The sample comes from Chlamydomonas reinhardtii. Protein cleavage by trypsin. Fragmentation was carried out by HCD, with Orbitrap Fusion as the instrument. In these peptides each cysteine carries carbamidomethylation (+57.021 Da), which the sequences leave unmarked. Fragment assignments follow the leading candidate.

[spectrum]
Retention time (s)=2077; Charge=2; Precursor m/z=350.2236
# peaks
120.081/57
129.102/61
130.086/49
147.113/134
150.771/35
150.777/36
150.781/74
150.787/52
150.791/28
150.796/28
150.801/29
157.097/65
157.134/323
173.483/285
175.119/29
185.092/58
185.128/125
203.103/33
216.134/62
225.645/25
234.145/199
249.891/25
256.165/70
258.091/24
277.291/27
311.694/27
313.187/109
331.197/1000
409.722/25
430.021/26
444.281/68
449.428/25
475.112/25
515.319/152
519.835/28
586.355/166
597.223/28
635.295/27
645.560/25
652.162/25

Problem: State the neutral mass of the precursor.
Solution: The neutral mass is 698.433 Da, from (m/z − 1.00728) × 2.

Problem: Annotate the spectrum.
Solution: y1 +K at 147.113 | y2 +S at 234.145 | y3 +P at 331.197 | y4 +I at 444.281 | y5 +A at 515.319 | y6 +A at 586.355 | b2 +LA at 185.128 | b3 +A at 256.165 | y1-H2O at 129.102 | y1-NH3 at 130.086 | y2-H2O at 216.134 | y3-H2O at 313.187 | a2 at 157.134 | int. PS-CO at 157.097 | int. PS at 185.092

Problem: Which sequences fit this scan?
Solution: LAAIPSK - 0.99

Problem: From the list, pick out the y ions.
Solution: y1, y2, y3, y4, y5 and y6.

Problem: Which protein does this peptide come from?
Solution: Ornithine aminotransferase (CHLRE_11g474800v5, A8JFR4), residues 365 to 371.